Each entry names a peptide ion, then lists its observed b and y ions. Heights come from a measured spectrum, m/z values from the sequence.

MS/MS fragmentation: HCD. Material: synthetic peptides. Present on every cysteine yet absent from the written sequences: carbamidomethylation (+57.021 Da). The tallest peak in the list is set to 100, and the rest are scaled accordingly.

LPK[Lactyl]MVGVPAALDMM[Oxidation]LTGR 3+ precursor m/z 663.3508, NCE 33
* 1264.6970 <4> "b12"
* 1191.5861 <7> "y11"
* 1094.5333 <18> "y10"
* 1036.5859 <13> "b10"
* 1023.4962 <25> "y9"
* 965.5488 <17> "b9"
* 952.4590 <26> "y8"
* 894.5117 <2> "b8"
* 889.4541 <8> "y16(2+)"
* 839.3750 <68> "y7"
* 797.4590 <100> "b7"
* 724.3480 <29> "y6"
* 698.3906 <39> "b6"
* 674.3416 <2> "y13(2+)"
* 641.3691 <11> "b5"
* 596.2966 <15> "y11(2+)"
* 593.3076 <23> "y5"
* 542.3007 <12> "b4"
* 518.7966 <5> "b10(2+)"
* 512.2517 <1> "y9(2+)"
* 483.2781 <5> "b9(2+)"
* 447.7595 <12> "b8(2+)"
* 446.2722 <23> "y4"
* 411.2602 <14> "b3"
* 399.2331 <4> "b7(2+)"
* 362.6777 <5> "y6(2+)"
* 333.1881 <20> "y3"
* 297.1574 <4> "y5(2+)"
* 232.1404 <18> "y2"
* 211.1441 <6> "b2"
* 175.1190 <39> "y1"

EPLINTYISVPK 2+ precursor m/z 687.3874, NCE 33
* 1147.6721 <9> "y10"
* 1034.5880 <18> "y9"
* 921.5040 <53> "y8"
* 831.4247 <2> "b7"
* 807.4611 <17> "y7"
* 706.4134 <12> "y6"
* 668.3614 <1> "b6"
* 622.8661 <2> "y11(2+)"
* 574.3397 <2> "y10(2+)"
* 567.3137 <1> "b5"
* 543.3501 <10> "y5"
* 453.2708 <2> "b4"
* 430.2660 <19> "y4"
* 343.2340 <9> "y3"
* 340.1867 <7> "b3"
* 244.1656 <100> "y2"
* 227.1026 <6> "b2"
* 147.1128 <14> "y1"

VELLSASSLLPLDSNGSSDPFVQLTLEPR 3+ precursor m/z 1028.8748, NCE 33
* 1545.7908 <8> "y14"
* 1488.7693 <5> "y13"
* 1401.7373 <13> "y12"
* 1314.7052 <15> "y11"
* 1199.6783 <100> "y10"
* 1102.6255 <15> "y9"
* 1093.0604 <9> "y20(2+)"
* 1036.5184 <11> "y19(2+)"
* 955.5571 <16> "y8"
* 900.5037 <11> "b9"
* 856.4887 <45> "y7"
* 728.4301 <28> "y6"
* 615.3461 <34> "y5"
* 600.3428 <6> "y10(2+)"
* 542.3184 <5> "b5"
* 514.2984 <12> "y4"
* 455.2864 <6> "b4"
* 401.2143 <22> "y3"
* 342.2024 <31> "b3"
* 272.1717 <88> "y2"
* 229.1183 <42> "b2"
* 175.1190 <30> "y1"

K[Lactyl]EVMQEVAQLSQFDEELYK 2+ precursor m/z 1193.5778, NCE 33
* 1470.7111 <11> "y12"
* 1271.6154 <11> "y10"
* 1158.5314 <31> "y9"
* 943.4407 <17> "y7"
* 796.3723 <13> "y6"
* 688.3334 <13> "b5"
* 681.3454 <18> "y5"
* 560.2748 <12> "b4"
* 429.2344 <100> "b3"
* 423.2602 <9> "y3"
* 330.1660 <85> "b2"
* 310.1761 <18> "y2"
* 147.1128 <18> "y1"